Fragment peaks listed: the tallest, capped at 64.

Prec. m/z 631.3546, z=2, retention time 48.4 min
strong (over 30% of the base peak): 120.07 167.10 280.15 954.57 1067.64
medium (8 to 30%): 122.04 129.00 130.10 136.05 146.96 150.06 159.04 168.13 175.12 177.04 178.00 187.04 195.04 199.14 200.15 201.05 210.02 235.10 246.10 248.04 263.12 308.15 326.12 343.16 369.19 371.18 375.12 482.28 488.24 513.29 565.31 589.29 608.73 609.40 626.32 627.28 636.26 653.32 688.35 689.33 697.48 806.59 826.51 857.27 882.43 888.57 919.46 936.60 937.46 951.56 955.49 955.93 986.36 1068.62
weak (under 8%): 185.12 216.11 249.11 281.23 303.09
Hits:
1. H(+57.02)LQEALGLPAR - 0.65
2. (+57.02)-HLQEALGLPAR - 0.25
The doubt is over which residue is modified.
Precursor neutral mass: 1260.695 Da
Explained peaks (best match):
mz,ion
167.10,a1
175.12,y1
246.10,y2
280.15,a2
308.15,b2
343.16,y3
513.29,y5
565.31,b4
609.40,y6-NH3
626.32,y6
627.28,y6 M+1
636.26,b5
697.48,y7
826.51,y8
919.46,b8
937.46,y9-NH3
954.57,y9
955.49,y9 M+1
1067.64,y10
1068.62,y10 M+1

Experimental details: The peptides come from proteins digested with trypsin. Peptides were fragmented with HCD. The fragment scans are low resolution (about ±0.5 m/z).